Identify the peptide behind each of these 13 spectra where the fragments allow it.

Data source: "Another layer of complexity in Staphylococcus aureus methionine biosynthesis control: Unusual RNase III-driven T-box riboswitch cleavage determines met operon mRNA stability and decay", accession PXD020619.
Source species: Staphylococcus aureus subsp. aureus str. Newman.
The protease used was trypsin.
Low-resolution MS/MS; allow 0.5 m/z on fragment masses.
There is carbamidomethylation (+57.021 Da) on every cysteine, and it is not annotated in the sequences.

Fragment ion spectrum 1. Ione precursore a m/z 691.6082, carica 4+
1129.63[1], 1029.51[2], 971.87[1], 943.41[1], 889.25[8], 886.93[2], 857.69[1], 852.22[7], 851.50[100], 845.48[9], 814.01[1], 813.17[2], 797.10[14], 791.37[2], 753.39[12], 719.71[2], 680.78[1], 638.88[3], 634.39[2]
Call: VLYMTVDEVSDEKVHNIITTLSEK - very likely, 90%
Labelled peaks:
719.71 → y19+++
753.39 → y20+++
797.10 → y21+++
851.50 → y22+++
845.48 → y22-H2O+++ or y22-NH3+++

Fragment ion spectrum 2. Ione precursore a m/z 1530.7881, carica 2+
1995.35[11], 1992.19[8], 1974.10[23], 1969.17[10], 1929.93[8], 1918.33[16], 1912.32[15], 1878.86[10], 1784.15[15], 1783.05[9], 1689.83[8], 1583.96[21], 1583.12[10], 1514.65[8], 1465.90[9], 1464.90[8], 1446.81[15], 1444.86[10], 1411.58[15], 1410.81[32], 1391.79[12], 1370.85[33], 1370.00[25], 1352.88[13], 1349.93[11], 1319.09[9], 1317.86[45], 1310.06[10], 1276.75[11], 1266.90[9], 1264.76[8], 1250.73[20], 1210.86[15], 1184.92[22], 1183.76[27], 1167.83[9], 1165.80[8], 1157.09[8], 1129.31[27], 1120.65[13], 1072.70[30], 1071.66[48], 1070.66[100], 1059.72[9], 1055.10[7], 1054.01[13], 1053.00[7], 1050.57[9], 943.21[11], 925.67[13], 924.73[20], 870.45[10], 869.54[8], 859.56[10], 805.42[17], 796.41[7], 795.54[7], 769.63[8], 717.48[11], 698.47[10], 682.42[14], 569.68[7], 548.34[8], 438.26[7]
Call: VAAADTIYPFTQAENVWLPNKNDIIEK - very likely, 90%
Labelled peaks:
859.56 → y7
1070.66 → y9
1183.76 → y10
1370.00 → y11
1583.12 → y13
1783.05 → y15
1266.90 → y21++
805.42 → b8
1349.93 → b13
1352.88 → y11-NH3
1974.10 → b18-NH3
1250.73 → a12
1071.66 → y9 isotope
1184.92 → y10 isotope

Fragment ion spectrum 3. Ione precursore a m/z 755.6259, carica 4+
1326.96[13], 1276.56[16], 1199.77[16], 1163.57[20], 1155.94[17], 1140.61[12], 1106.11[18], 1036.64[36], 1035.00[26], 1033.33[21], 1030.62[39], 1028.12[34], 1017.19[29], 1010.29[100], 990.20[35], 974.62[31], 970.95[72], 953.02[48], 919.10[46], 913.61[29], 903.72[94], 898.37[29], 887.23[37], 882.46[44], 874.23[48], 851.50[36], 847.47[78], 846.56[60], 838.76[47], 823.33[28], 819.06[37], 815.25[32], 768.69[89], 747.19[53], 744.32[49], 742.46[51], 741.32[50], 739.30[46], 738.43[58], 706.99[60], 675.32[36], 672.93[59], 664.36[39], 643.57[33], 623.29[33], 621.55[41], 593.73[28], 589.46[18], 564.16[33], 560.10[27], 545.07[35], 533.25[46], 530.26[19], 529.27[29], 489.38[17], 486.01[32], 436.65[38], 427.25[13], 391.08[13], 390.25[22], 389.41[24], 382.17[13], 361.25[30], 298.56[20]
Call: no reliable match

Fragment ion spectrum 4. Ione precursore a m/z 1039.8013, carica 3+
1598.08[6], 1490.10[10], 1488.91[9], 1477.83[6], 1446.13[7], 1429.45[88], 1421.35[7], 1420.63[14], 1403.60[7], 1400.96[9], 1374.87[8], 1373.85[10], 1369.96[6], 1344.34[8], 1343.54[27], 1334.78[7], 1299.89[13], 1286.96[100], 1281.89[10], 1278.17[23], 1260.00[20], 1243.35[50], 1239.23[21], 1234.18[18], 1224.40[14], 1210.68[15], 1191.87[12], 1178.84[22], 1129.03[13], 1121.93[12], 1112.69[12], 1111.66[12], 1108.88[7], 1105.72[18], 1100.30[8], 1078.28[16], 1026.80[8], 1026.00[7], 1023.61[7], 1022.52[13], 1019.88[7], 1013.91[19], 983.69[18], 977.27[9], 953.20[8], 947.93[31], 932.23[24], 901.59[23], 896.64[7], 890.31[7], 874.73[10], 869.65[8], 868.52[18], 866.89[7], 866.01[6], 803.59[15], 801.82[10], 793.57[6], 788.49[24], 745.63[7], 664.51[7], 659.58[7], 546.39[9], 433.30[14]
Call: no reliable match

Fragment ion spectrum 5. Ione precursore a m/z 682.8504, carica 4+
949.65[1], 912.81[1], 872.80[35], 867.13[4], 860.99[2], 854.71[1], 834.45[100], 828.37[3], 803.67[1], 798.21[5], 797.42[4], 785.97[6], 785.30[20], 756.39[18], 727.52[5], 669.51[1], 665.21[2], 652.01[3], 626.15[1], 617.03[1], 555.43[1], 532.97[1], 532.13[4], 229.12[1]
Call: IDNDVYFDLGKTSGSGANANKVTITK - toss-up, 60%
Labelled peaks:
834.45 → y24+++
872.80 → y25+++
756.39 → b22+++
785.30 → y7-H2O

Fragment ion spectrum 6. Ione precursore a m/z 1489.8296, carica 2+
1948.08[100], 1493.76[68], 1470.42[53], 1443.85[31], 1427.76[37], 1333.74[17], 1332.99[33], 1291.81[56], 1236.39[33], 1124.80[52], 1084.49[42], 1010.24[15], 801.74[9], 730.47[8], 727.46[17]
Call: LLPSFEMGLTAMFIGMILGLILGVAAATK - toss-up, 60%
Labelled peaks:
730.47 → y8
1427.76 → y15
1291.81 → b12
1948.08 → b18-H2O

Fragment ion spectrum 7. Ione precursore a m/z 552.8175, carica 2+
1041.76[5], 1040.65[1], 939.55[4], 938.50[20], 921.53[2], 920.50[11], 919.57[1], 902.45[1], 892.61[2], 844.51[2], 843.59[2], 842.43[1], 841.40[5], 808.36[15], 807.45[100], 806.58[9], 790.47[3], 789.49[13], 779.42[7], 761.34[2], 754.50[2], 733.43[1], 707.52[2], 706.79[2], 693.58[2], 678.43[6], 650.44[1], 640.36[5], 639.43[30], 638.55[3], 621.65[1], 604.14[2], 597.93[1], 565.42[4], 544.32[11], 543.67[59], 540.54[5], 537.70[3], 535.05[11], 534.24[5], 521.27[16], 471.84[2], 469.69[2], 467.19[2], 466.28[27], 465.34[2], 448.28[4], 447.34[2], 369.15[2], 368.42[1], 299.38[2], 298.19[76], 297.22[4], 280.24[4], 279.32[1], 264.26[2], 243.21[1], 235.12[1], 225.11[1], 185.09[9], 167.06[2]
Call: no confident match

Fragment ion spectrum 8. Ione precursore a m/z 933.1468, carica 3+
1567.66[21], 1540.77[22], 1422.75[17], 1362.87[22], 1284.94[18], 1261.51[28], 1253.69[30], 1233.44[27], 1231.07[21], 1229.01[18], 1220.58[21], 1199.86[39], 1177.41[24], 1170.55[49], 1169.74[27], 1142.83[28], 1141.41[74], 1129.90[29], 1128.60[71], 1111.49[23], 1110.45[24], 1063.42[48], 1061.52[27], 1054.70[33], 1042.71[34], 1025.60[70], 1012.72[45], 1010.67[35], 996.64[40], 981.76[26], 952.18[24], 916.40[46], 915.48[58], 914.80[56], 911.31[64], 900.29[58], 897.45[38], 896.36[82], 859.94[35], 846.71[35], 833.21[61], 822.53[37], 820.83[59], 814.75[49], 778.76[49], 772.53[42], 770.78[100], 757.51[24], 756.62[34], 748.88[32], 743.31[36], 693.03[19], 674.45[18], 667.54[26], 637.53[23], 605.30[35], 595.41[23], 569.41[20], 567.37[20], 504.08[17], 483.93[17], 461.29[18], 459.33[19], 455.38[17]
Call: unidentified

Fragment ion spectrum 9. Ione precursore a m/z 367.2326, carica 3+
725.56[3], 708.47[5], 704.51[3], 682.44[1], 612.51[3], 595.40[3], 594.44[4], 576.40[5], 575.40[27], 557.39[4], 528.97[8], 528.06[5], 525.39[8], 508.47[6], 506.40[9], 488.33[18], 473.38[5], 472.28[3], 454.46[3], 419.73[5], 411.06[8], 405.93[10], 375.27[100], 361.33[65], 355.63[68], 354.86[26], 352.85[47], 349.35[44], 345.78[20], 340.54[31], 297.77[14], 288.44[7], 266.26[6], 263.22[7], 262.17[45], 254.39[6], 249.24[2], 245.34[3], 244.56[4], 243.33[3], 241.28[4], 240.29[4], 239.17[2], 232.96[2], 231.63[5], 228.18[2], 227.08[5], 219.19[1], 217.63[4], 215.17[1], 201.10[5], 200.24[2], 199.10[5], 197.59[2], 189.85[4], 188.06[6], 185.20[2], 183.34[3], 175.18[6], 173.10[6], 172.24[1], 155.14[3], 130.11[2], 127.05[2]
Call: AIK[Acetyl]RTIIDK - toss-up, 50%
Labelled peaks:
262.17 → y2
375.27 → y3
488.33 → y4
185.20 → b2
612.51 → b5
725.56 → b6
594.44 → b5-H2O
297.77 → b5-H2O++
411.06 → b7-H2O++
361.33 → parent-H2O+++

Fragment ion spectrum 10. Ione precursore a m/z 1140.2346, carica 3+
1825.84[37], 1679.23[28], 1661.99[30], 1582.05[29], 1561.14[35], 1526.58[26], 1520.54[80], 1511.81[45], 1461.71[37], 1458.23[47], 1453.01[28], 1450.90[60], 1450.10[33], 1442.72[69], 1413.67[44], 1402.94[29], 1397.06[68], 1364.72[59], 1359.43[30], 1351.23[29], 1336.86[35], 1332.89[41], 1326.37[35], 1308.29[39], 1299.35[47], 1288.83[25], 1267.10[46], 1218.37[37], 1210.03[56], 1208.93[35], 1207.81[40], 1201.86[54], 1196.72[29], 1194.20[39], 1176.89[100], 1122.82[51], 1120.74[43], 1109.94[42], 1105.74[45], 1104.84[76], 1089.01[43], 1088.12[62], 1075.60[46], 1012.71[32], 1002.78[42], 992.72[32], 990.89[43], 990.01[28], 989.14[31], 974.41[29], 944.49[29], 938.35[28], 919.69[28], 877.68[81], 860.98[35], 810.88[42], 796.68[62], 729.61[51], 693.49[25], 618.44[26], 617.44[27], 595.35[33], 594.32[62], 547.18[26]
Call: unidentified

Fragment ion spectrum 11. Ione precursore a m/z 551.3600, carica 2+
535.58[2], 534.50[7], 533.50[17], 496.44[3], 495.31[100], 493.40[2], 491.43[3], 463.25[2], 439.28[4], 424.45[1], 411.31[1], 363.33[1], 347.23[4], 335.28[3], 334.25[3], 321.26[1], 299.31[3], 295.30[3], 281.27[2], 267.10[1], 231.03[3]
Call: no reliable match

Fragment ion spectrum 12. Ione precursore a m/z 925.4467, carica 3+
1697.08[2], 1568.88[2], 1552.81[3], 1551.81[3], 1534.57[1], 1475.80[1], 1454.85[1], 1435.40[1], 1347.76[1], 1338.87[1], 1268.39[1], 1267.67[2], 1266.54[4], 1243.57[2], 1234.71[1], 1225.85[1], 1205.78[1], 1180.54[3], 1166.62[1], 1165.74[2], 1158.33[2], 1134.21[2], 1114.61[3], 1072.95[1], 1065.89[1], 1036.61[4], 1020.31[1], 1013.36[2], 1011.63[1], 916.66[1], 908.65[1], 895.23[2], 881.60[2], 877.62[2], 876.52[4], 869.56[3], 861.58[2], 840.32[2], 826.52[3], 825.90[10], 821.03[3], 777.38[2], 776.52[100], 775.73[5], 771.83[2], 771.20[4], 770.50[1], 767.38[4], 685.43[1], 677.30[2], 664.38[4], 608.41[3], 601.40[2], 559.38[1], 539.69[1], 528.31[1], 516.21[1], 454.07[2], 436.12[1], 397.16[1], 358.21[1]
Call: not identified

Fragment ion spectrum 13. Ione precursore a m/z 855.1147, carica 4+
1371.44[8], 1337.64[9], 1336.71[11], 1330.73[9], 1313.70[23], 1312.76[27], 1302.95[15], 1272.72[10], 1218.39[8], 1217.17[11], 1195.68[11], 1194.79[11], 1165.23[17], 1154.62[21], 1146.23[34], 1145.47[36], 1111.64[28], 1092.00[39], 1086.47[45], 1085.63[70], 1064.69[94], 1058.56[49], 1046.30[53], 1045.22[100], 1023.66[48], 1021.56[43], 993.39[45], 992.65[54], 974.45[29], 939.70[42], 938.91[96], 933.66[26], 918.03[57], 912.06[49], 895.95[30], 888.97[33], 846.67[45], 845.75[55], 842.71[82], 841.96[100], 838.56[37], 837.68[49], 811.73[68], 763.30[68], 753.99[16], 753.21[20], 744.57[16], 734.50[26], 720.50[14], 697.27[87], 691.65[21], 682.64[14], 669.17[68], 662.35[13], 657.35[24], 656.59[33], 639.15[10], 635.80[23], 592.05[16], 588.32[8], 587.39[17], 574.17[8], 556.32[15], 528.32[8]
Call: QVESSHSTESQEPSHQDSTPQHEEEYYNK - very likely, 90%
Labelled peaks:
587.39 → y4
974.45 → y7
1111.64 → y8
556.32 → y8++
1336.71 → y10
635.80 → y15+++
1045.22 → y17++
697.27 → y17+++
1217.17 → y20++
811.73 → y20+++
1272.72 → y21-H2O++
588.32 → y4 isotope
1337.64 → y10 isotope